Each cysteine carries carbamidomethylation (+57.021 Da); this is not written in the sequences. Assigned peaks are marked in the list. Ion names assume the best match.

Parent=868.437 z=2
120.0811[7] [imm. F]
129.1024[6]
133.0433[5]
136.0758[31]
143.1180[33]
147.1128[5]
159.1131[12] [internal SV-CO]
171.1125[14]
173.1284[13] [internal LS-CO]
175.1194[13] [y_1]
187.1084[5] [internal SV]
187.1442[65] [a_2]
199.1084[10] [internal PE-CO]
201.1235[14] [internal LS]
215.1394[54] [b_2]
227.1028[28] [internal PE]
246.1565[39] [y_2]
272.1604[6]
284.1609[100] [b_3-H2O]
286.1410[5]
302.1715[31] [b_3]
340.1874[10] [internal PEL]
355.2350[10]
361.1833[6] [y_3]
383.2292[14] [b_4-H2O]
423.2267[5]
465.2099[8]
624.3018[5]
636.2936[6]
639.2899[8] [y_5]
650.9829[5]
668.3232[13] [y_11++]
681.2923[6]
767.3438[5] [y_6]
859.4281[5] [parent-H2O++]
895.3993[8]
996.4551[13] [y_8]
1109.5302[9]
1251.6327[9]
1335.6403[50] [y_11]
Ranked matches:
- TLSVPELTQQMFDAR, confident, 99%
Chemical formula: C75H122N20O25S
Matched intensity: 75%
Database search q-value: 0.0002
Source protein: Tubulin beta chain (LOC106566109, A0A1S3LF35)
Residues: 283-297
Measured neutral mass: 1734.859 Da
Residues whose order the peaks leave open: T1-L2, P5-L7, T8-Q9, M11-F12

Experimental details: The sample was taken from Salmo salar. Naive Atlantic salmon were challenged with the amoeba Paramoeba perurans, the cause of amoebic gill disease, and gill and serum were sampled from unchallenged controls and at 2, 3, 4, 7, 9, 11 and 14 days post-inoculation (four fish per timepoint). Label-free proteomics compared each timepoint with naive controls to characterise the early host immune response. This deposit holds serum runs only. Sample details: material: blood serum. The enzyme used for digestion was trypsin. Fragmentation was carried out by HCD, with Q Exactive as the instrument.